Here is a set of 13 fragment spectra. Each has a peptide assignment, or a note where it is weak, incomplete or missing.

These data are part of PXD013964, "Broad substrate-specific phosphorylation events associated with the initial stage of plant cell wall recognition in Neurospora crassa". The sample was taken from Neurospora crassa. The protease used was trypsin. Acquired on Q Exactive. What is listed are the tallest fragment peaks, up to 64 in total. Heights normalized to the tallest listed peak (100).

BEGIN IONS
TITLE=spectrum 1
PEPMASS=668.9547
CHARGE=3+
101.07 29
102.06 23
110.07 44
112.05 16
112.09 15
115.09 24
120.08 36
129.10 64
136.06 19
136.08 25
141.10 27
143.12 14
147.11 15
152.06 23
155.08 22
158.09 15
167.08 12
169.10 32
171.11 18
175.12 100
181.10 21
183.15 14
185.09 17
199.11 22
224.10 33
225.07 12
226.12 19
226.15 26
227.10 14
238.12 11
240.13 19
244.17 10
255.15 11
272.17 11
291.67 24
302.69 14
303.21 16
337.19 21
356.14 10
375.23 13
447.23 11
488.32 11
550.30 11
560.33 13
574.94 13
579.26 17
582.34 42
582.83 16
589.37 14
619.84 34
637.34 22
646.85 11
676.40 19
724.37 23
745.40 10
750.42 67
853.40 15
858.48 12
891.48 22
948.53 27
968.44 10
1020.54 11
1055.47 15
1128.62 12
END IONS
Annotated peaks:
m/z 175.12: y1
m/z 550.30: y4
m/z 637.34: y5
m/z 724.37: y6
m/z 853.40: y7
m/z 968.44: y8
m/z 1055.47: y9
m/z 158.09: y1-NH3
m/z 240.13: b2-H2O
m/z 102.06: a1
m/z 112.09: imm(R-NH3)
m/z 120.08: imm(F)
Top candidate: EKS(ph)PSGNGLSDESSFLDR
Reliability: 70%
Not ruled out: EKSPS(ph)GNGLSDESSFLDR (20%)
Positional isomers that this scan does not fully resolve.
Protein match: MAP kinase kinase kinase (os-4, Q1K904) | Observed mass: 2003.842 Da

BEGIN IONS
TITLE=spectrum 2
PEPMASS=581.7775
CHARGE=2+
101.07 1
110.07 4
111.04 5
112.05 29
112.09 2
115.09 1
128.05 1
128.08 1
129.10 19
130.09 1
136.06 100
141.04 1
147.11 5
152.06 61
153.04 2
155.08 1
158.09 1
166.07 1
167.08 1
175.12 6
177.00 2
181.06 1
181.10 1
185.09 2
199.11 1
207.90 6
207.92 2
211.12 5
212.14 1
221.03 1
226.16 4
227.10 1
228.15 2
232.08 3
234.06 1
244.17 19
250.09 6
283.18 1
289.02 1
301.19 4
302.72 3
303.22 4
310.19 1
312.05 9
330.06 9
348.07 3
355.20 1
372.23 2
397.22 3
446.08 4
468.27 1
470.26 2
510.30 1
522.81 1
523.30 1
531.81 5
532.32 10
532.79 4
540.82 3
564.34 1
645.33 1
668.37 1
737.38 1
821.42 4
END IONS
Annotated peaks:
m/z 147.11: y1
m/z 244.17: y2
m/z 470.26: y4
m/z 668.37: y6
m/z 129.10: y1-H2O
m/z 130.09: y1-NH3
m/z 226.16: y2-H2O
m/z 355.20: y3-H2O
m/z 737.38: y7-H3PO4
m/z 310.19: b3-H2O
m/z 397.22: b4-H3PO4
m/z 821.42: b8-H3PO4
m/z 532.79: p-H3PO4^2
m/z 101.07: imm(Q)
Top candidate: KAQS(ph)PTPEPK
Reliability: 85%
Calculated monoisotopic mass: 1161.5431 Da | Protein match: UMTA (NCU05841, Q7S5K2) | Observed mass: 1161.540 Da

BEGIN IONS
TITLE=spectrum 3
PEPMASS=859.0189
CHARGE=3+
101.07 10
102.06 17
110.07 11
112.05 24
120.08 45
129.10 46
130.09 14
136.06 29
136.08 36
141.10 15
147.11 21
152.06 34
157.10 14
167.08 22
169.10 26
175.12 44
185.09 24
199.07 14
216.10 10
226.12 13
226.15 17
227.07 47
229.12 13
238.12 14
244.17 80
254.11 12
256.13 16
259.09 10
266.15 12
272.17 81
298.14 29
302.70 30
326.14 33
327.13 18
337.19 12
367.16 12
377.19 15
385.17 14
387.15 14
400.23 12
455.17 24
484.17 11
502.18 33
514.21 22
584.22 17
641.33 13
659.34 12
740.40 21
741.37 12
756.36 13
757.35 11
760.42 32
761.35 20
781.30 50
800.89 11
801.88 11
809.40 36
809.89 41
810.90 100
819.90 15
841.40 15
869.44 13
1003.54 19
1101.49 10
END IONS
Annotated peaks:
m/z 147.11: y1
m/z 244.17: y2
m/z 129.10: y1-H2O
m/z 130.09: y1-NH3
m/z 226.15: y2-H2O
m/z 641.33: y7-H3PO4
m/z 740.40: y8-H3PO4
m/z 869.44: y9-H3PO4
m/z 741.37: y15-H3PO4^2
m/z 841.40: y17-H3PO4^2
m/z 227.07: b2-H3PO4
m/z 326.14: b3-H3PO4
m/z 455.17: b4-H3PO4
m/z 584.22: b5-H3PO4
m/z 238.12: int(PAS-H2O)
m/z 256.13: int(PAS)
m/z 385.17: int(PASE)
m/z 514.21: int(PASEE)
m/z 102.06: imm(E)
Top candidate: (ac)-S(ph)DVEENTVPASEEVEVS(ph)ADAAPK
Reliability: 70%
Not ruled out: (ac)-S(ph)DVEENT(ph)VPASEEVEVSADAAPK (15%); (ac)-S(ph)DVEENTVPAS(ph)EEVEVSADAAPK (10%)
Positional isomers that this scan does not fully resolve.
Protein match: 40S ribosomal protein S12 (NCU06432, Q7RV74) | Observed mass: 2574.035 Da

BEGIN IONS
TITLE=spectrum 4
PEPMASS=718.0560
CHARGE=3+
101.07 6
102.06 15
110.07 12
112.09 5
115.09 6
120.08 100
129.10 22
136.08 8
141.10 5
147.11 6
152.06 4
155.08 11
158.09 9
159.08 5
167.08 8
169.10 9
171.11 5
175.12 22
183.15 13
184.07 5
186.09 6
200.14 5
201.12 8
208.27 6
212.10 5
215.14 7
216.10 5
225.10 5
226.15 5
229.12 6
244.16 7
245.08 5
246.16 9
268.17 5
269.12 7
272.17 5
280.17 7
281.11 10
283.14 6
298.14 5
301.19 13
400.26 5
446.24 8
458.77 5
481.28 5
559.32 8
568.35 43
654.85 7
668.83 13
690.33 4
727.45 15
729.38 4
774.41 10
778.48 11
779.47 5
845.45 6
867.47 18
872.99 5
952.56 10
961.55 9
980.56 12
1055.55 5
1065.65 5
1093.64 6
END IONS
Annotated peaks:
m/z 147.11: y1
m/z 244.16: y2
m/z 301.19: y3
m/z 400.26: y4
m/z 568.35: y6
m/z 778.48: y8
m/z 867.47: b8
m/z 980.56: b9
m/z 1093.64: b10
m/z 129.10: y1-H2O
m/z 226.15: y2-H2O
m/z 961.55: y10-H3PO4
m/z 481.28: y10-H3PO4^2
m/z 298.14: b3-H2O
m/z 952.56: a9
m/z 1065.65: a10
m/z 268.17: int(PAV)
m/z 283.14: int(PAN)
m/z 112.09: imm(R-NH3)
Top candidate: DSIIRPANLLNS(ph)PIPAVGPK
Reliability: 90%
Calculated monoisotopic mass: 2151.1453 Da | Protein match: non-specific serine/threonine protein kinase (stk-34, Q7S622) | Observed mass: 2151.146 Da

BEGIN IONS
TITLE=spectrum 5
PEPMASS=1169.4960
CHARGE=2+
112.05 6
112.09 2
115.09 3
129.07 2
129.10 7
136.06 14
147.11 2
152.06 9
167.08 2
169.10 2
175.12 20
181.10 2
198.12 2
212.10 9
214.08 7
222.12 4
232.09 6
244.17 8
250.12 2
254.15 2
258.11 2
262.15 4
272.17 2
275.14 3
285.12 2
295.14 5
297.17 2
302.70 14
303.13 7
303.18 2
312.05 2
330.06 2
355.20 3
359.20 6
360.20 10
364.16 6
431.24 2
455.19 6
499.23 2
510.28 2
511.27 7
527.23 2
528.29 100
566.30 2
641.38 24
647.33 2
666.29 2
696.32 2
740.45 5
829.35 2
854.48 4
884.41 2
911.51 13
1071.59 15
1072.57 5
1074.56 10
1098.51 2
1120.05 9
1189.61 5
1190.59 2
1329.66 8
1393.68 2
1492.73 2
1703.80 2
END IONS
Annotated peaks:
m/z 175.12: y1
m/z 303.18: y2
m/z 360.20: y3
m/z 431.24: y4
m/z 528.29: y5
m/z 641.38: y6
m/z 740.45: y7
m/z 854.48: y8
m/z 911.51: y9
m/z 1189.61: y11
m/z 884.41: y16^2
m/z 232.09: b3
m/z 303.13: b4
m/z 511.27: y5-NH3
m/z 1329.66: y13-CH4SO
m/z 1492.73: y14-CH4SO
m/z 214.08: b3-H2O
m/z 285.12: b4-H2O
m/z 275.14: a4
m/z 129.07: int(GA)
m/z 169.10: int(PA)
m/z 212.10: int(PN)
m/z 112.09: imm(R-NH3)
Top candidate: SSGAST(ph)PNYGM(ox)DYGNVLPAGQR
Reliability: 80%
Not ruled out: SSGAS(ph)TPNYGM(ox)DYGNVLPAGQR (20%)
Positional isomers that this scan does not fully resolve.
Protein match: 1,3-beta-glucan synthase (do, Q7S0A7) | Observed mass: 2336.977 Da

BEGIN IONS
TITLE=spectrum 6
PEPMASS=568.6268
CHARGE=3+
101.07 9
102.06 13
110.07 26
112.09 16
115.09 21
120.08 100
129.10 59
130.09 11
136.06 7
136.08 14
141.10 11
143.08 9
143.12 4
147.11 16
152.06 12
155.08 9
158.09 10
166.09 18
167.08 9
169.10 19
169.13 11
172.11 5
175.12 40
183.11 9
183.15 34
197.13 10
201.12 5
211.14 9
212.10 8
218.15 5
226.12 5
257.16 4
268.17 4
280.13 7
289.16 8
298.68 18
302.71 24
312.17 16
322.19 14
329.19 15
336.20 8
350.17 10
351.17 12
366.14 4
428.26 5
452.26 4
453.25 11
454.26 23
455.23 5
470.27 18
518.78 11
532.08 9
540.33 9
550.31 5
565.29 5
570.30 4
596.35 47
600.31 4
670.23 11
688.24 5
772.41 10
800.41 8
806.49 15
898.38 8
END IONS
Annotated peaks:
m/z 175.12: y1
m/z 329.19: y3
m/z 428.26: y4
m/z 596.35: y6
m/z 298.68: y6^2
m/z 806.49: y8
m/z 688.24: b5
m/z 898.38: b7
m/z 158.09: y1-NH3
m/z 312.17: y3-NH3
m/z 670.23: b5-H2O
m/z 800.41: b7-H3PO4
m/z 268.17: int(PAV)
m/z 112.09: imm(R-NH3)
m/z 136.08: imm(Y)
Top candidate: RYSNS(ph)PIPLPAVPGR
Reliability: 45%
Not ruled out: RYS(ph)NSPIPLPAVPGR (30%); RY(ph)SNSPIPLPAVPGR (15%)
Positional isomers that this scan does not fully resolve.
Protein match: Defective in DNA methylation-9 protein (dim-9, Q7RVP2) | Observed mass: 1702.859 Da

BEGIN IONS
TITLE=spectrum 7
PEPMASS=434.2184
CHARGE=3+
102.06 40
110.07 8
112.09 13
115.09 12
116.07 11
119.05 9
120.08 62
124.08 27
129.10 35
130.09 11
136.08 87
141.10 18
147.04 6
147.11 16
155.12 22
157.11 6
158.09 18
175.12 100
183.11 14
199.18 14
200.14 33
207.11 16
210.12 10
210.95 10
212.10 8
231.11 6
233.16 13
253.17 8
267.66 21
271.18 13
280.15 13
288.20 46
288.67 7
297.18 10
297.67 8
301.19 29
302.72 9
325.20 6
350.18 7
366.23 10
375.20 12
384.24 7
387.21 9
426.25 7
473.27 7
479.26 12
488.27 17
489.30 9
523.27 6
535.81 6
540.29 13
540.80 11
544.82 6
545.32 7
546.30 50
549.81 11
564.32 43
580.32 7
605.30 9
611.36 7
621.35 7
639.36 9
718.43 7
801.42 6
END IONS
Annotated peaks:
m/z 175.12: y1
m/z 288.20: y2
m/z 564.32: y4
m/z 384.24: b3
m/z 157.11: y1-H2O
m/z 158.09: y1-NH3
m/z 271.18: y2-NH3
m/z 546.30: y4-H2O
m/z 488.27: y8-H3PO4^2
m/z 544.82: y9-H3PO4^2
m/z 210.12: b2-H2O
m/z 366.23: b3-H2O
m/z 540.29: b5-H3PO4
m/z 639.36: b6-H3PO4
m/z 200.14: a2
m/z 102.06: imm(E)
m/z 112.09: imm(R-NH3)
m/z 120.08: imm(F)
m/z 545.32: y9-H3PO4^2 iso1
Top candidate: NIRS(ph)SVEFLR
Reliability: 55%
Not ruled out: NIRSS(ph)VEFLR (45%)
Positional isomers that this scan does not fully resolve.
Protein match: non-specific serine/threonine protein kinase (stk-38, Q7SBC1) | Observed mass: 1299.633 Da

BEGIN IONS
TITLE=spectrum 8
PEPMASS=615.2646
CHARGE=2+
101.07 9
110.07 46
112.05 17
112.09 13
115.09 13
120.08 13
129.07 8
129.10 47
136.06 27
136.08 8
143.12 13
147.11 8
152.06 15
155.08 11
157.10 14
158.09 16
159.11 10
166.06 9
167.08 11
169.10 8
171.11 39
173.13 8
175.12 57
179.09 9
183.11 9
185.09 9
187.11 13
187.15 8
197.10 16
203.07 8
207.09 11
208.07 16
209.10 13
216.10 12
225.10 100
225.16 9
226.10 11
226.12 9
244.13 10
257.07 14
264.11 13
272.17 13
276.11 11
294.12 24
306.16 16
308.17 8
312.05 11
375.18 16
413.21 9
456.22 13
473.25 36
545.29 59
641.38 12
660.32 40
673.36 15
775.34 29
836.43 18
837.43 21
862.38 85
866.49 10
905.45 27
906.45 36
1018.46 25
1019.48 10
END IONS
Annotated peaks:
m/z 175.12: y1
m/z 306.16: y2
m/z 171.11: b2
m/z 158.09: y1-NH3
m/z 375.18: y3-H3PO4
m/z 545.29: y5-H3PO4
m/z 660.32: y6-H3PO4
m/z 775.34: y7-H3PO4
m/z 862.38: y8-H3PO4
m/z 1018.46: y10-H3PO4
m/z 143.12: a2
m/z 244.13: int(GVS)
m/z 112.09: imm(R-NH3)
Top candidate: LGVSDDAVS(ph)MR
Reliability: 99%
Calculated monoisotopic mass: 1228.5159 Da | Protein match: Uncharacterized protein (NCU06926, Q7S3C7) | Observed mass: 1228.515 Da

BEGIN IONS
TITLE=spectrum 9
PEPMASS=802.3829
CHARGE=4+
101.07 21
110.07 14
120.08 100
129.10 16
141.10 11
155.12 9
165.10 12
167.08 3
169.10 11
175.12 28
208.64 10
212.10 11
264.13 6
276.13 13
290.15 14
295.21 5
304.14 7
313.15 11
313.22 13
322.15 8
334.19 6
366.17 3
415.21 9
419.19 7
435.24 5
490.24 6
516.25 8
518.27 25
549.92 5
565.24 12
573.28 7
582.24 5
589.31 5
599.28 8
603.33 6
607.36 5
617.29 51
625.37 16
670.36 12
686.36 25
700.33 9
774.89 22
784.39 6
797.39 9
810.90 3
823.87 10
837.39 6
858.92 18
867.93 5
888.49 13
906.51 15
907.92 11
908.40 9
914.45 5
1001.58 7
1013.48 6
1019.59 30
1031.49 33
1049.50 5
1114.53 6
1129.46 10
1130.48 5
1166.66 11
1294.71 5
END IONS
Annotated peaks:
m/z 175.12: y1
m/z 290.15: y2
m/z 419.19: y3
m/z 617.29: y5
m/z 1129.46: y9
m/z 565.24: y9^2
m/z 582.24: y14^3
m/z 313.22: b3
m/z 625.37: b6
m/z 906.51: b9
m/z 1019.59: b10
m/z 1166.66: b11
m/z 1294.71: b12
m/z 599.28: y5-H2O
m/z 700.33: y6-H3PO4
m/z 837.39: y7-H3PO4
m/z 1031.49: y9-H3PO4
m/z 516.25: y9-H3PO4^2
m/z 823.87: y14-H3PO4^2
m/z 907.92: y16-H3PO4^2
m/z 295.21: b3-H2O
m/z 607.36: b6-H2O
m/z 888.49: b9-H2O
m/z 1001.58: b10-H2O
m/z 141.10: int(AP-CO)
m/z 169.10: int(AP)
m/z 212.10: int(PN)
m/z 276.13: int(FQ)
m/z 304.14: int(PSH-H2O)
m/z 313.15: int(PNT)
m/z 322.15: int(PSH)
m/z 435.24: int(PSHI)
m/z 490.24: int(PAPSH)
m/z 603.33: int(PAPSHI)
m/z 670.36: int(PPSLFQ)
m/z 101.07: imm(Q)
m/z 110.07: imm(H)
m/z 120.08: imm(F)
Top candidate: KLAPNTPPSLFQPAPSHIT(ph)PPHT(ph)PTEDR
Reliability: 80%
Not ruled out: KLAPNTPPSLFQPAPS(ph)HITPPHT(ph)PTEDR (15%)
Positional isomers that this scan does not fully resolve.
Protein match: Trehalose phosphate synthase (NCU00793, Q7SFT8) | Observed mass: 3205.502 Da

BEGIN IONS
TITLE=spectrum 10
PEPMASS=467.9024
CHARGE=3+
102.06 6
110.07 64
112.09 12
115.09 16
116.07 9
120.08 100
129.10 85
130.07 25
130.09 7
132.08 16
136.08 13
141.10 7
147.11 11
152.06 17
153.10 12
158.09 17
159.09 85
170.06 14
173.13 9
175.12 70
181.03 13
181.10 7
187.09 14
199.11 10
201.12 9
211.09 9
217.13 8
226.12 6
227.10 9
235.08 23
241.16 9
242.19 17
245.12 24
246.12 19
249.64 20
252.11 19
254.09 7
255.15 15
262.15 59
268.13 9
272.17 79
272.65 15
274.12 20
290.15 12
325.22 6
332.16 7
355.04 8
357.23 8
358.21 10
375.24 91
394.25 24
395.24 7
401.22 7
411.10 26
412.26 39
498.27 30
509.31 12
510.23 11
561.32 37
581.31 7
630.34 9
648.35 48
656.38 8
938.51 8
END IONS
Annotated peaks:
m/z 175.12: y1
m/z 262.15: y2
m/z 375.24: y3
m/z 561.32: y4
m/z 648.35: y5
m/z 242.19: b2
m/z 510.23: b4
m/z 158.09: y1-NH3
m/z 245.12: y2-NH3
m/z 357.23: y3-H2O
m/z 358.21: y3-NH3
m/z 272.65: y4-NH3^2
m/z 630.34: y5-H2O
m/z 325.22: b3-H2O
m/z 412.26: b4-H3PO4
m/z 509.31: b5-H3PO4
m/z 656.38: b6-H3PO4
m/z 173.13: int(LS-CO)
m/z 201.12: int(LS)
m/z 246.12: int(SW-CO)
m/z 274.12: int(SW)
m/z 332.16: int(PFS)
m/z 112.09: imm(R-NH3)
m/z 120.08: imm(F)
m/z 159.09: imm(W)
Top candidate: KLTS(ph)PFSWLSR
Reliability: 65%
Not ruled out: KLT(ph)SPFSWLSR (35%)
Positional isomers that this scan does not fully resolve.
Protein match: GTPase-activating protein GYP5 (NCU08499, Q7RUP0) | Observed mass: 1400.685 Da

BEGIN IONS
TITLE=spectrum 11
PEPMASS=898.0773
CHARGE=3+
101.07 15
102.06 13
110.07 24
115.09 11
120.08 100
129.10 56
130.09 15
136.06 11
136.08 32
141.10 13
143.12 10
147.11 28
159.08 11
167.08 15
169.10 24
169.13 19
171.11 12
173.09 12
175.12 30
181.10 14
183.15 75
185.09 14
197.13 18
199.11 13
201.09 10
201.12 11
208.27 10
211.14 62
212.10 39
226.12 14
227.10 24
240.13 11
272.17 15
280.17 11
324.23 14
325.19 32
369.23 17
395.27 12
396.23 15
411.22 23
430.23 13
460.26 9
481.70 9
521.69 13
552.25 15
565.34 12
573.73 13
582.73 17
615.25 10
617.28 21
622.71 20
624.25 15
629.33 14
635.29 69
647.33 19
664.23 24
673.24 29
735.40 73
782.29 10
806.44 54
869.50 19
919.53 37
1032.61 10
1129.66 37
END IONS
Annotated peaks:
m/z 147.11: y1
m/z 411.22: y3
m/z 735.40: y6
m/z 806.44: y7
m/z 919.53: y8
m/z 1032.61: y9
m/z 1129.66: y10
m/z 565.34: y10^2
m/z 552.25: b4
m/z 782.29: b13^2
m/z 129.10: y1-H2O
m/z 130.09: y1-NH3
m/z 635.29: b5-H3PO4
m/z 481.70: b8-H3PO4^2
m/z 521.69: b8-H2O^2
m/z 582.73: b10-H3PO4^2
m/z 622.71: b10-H2O^2
m/z 673.24: b11-H2O^2
m/z 102.06: a1
m/z 324.23: int(PLI)
m/z 325.19: int(PNI)
m/z 395.27: int(PLIA)
m/z 396.23: int(IAPN)
m/z 110.07: imm(H)
m/z 136.08: imm(Y)
Top candidate: EREHT(ph)PDDSDTAEPLIAPNIYTK
Reliability: 98%
Calculated monoisotopic mass: 2691.2065 Da | Protein match: E3 ubiquitin-protein ligase (ubr1, Q7SGT6) | Observed mass: 2691.210 Da

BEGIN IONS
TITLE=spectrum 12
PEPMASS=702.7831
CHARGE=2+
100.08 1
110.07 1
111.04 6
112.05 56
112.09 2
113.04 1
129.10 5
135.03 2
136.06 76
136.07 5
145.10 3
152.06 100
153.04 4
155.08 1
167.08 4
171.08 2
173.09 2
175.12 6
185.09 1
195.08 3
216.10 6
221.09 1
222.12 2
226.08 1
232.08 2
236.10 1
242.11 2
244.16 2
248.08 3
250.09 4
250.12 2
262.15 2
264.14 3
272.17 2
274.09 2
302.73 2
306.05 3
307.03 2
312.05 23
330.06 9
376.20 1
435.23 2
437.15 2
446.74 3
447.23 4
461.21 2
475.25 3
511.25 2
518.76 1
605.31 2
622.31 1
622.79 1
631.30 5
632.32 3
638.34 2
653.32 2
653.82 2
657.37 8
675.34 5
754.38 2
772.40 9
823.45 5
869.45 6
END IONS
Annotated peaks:
m/z 175.12: y1
m/z 262.15: y2
m/z 376.20: y3
m/z 447.23: y4
m/z 657.37: y6
m/z 461.21: y8^2
m/z 173.09: b2
m/z 823.45: y8-H3PO4
m/z 155.08: b2-H2O
m/z 242.11: b3-H3PO4
m/z 145.10: a2
m/z 112.09: imm(R-NH3)
Top candidate: ATS(ph)GSPS(ph)PLANSR
Reliability: 60%
Not ruled out: ATSGS(ph)PS(ph)PLANSR (20%); AT(ph)SGSPS(ph)PLANSR (5%)
Positional isomers that this scan does not fully resolve.
Protein match: Ubiquitin-like protease family profile domain-containing protein (NCU01366, V5IP91) | Observed mass: 1403.552 Da

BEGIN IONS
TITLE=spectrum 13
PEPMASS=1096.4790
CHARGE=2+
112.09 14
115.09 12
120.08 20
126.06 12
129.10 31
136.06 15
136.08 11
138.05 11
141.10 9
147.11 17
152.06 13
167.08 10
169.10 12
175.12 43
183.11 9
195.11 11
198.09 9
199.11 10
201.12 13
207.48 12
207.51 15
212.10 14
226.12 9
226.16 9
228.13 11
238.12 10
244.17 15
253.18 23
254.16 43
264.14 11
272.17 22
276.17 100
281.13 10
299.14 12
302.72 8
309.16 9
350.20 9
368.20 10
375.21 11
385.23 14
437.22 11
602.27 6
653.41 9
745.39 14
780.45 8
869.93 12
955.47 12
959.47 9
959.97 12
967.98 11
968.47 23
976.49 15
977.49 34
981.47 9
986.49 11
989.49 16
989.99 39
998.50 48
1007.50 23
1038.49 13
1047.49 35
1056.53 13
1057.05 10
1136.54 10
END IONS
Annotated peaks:
m/z 175.12: y1
m/z 276.17: y2
m/z 745.39: y7
m/z 1136.54: y10
m/z 254.16: b2
m/z 368.20: b3
m/z 350.20: b3-H2O
m/z 437.22: b4-H3PO4
m/z 1047.49: p-H3PO4^2
m/z 112.09: imm(R-NH3)
m/z 136.08: imm(Y)
Top candidate: RPNS(ph)RPTS(ph)PMYPGSLDTR
Reliability: 60%
Not ruled out: RPNSRPT(ph)S(ph)PMYPGSLDTR (15%); RPNS(ph)RPT(ph)SPMYPGSLDTR (15%)
Positional isomers that this scan does not fully resolve.
Protein match: Triacylglycerol lipase (NCU02148, Q7SER8) | Observed mass: 2190.943 Da